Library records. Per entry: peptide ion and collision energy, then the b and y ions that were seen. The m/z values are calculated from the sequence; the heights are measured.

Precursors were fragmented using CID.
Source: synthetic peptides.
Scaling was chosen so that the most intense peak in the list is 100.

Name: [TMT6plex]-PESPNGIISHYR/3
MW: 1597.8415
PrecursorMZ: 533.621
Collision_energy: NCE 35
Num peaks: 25
175.119 3 y1
238.124 5 y3²⁺
281.640 9 y4²⁺
338.182 35 y2
394.724 7 y6²⁺
423.235 16 y7²⁺
456.266 15 b2
475.241 24 y3
480.257 2 y8²⁺
528.783 3 y9²⁺
543.298 35 b3
562.273 82 y4
572.299 6 y10²⁺
631.341 2 b10²⁺
636.820 2 y11²⁺
640.350 2 b4
675.357 100 y5
712.872 12 b11²⁺
754.393 6 b5
788.441 5 y6
811.415 34 b6
845.463 9 y7
924.499 18 b7
959.506 2 y8
1037.583 2 b8

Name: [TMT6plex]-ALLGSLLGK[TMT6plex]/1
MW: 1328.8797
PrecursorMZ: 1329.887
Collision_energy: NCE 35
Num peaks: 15
376.276 3 y1
414.291 13 b2
433.297 23 y2
527.375 20 b3
546.381 25 y3
584.397 22 b4
659.465 14 y4
671.429 56 b5
746.497 15 y5
784.513 78 b6
803.519 51 y6
897.597 100 b7
916.603 41 y7
954.619 40 b8
1029.687 59 y8

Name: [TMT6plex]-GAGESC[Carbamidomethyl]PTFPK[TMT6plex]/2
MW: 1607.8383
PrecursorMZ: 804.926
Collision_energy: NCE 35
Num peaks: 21
287.192 7 b1
358.229 5 b2
376.276 24 y1
415.250 6 b3
473.328 100 y2
489.768 1 y6²⁺
544.293 32 b4
620.397 15 y3
631.325 19 b5
661.834 2 y10²⁺
721.445 6 y4
818.497 31 y5
888.408 2 b7
978.528 7 y6
989.456 16 b8
1065.560 15 y7
1136.524 46 b9
1194.603 2 y8
1233.577 2 b10
1251.624 11 y9
1322.661 4 y10

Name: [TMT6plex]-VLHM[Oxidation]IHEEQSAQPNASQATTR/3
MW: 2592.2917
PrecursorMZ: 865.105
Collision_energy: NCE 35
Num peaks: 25
442.323 3 b2
448.251 3 y4
473.241 7 y9²⁺
488.784 3 b6²⁺
553.305 7 b7²⁺
579.382 3 b3
617.826 21 b8²⁺
663.342 10 y6
681.856 24 b9²⁺
725.372 10 b10²⁺
726.417 7 b4
734.379 10 y7
760.890 14 b11²⁺
824.919 100 b12²⁺
839.501 17 b5
848.422 34 y8
877.906 3 y16²⁺
934.448 3 y17²⁺
945.475 83 y9
976.560 3 b6
1073.533 24 y10
1076.495 7 y19²⁺
1144.571 10 y11
1231.603 7 y12
1359.661 3 y13

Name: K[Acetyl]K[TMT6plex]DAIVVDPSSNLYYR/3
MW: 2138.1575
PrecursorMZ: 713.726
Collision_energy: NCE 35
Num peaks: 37
322.202 5 b3²⁺
338.182 7 y2
357.721 10 b4²⁺
414.263 29 b5²⁺
451.722 1 y7²⁺
463.797 74 b6²⁺
500.248 56 y8²⁺
501.246 20 y3
513.331 72 b7²⁺
528.371 10 b2
557.762 8 y9²⁺
570.845 100 b8²⁺
607.296 15 y10²⁺
614.330 7 y4
619.371 7 b9²⁺
643.398 14 b3
656.830 23 y11²⁺
662.887 3 b10²⁺
706.403 5 b11²⁺
728.373 4 y5
748.891 2 y13²⁺
763.425 5 b12²⁺
806.404 3 y14²⁺
815.405 13 y6
819.967 17 b13²⁺
827.519 18 b5
901.498 14 b14²⁺
902.437 13 y7
926.587 11 b6
983.030 22 b15²⁺
985.033 7 y15²⁺
999.489 74 y8
1025.656 5 b7
1114.516 46 y9
1140.683 15 b8
1213.585 25 y10
1312.653 12 y11

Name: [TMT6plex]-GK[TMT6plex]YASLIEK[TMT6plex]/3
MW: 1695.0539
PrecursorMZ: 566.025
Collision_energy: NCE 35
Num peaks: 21
309.705 2 y3²⁺
322.728 9 b2²⁺
376.276 30 y1
404.260 19 b3²⁺
439.779 55 b4²⁺
483.295 74 b5²⁺
505.318 51 y2
526.813 2 y7²⁺
539.837 100 b6²⁺
596.379 62 b7²⁺
618.402 42 y3
660.900 32 b8²⁺
705.442 8 y8²⁺
731.486 17 y4
818.518 21 y5
878.550 2 b4
889.556 4 y6
965.582 2 b5
1052.619 6 y7
1078.666 4 b6
1191.750 2 b7

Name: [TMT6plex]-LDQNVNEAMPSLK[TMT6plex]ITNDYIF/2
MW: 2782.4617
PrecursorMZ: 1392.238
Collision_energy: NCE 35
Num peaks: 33
458.281 13 b2
586.340 8 b3
700.383 10 b4
799.451 18 b5
871.473 1 y13²⁺
885.435 3 y7
913.494 9 b6
935.995 9 y14²⁺
950.024 42 b13²⁺
993.016 7 y15²⁺
1006.566 14 b14²⁺
1042.537 23 b7
1057.090 6 b15²⁺
1099.572 9 y17²⁺
1113.574 54 b8
1114.111 24 b16²⁺
1163.601 8 y18²⁺
1171.625 100 b17²⁺
1221.115 4 y19²⁺
1242.693 16 y8
1244.614 74 b9
1253.157 64 b18²⁺
1309.699 69 b19²⁺
1341.667 2 b10
1355.777 3 y9
1442.809 3 y10
1539.862 48 y11
1541.783 5 b12
1670.902 11 y12
1741.940 7 y13
1870.982 3 y14
1899.041 4 b13
1985.025 6 y15

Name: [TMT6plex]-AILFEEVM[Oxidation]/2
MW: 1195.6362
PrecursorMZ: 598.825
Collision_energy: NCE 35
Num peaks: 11
265.122 15 y2
394.164 5 y3
414.291 3 b2
523.207 19 y4
527.375 38 b3
670.275 7 y5
674.444 11 b4
783.359 2 y6
803.486 16 b5
932.529 48 b6
1031.597 100 b7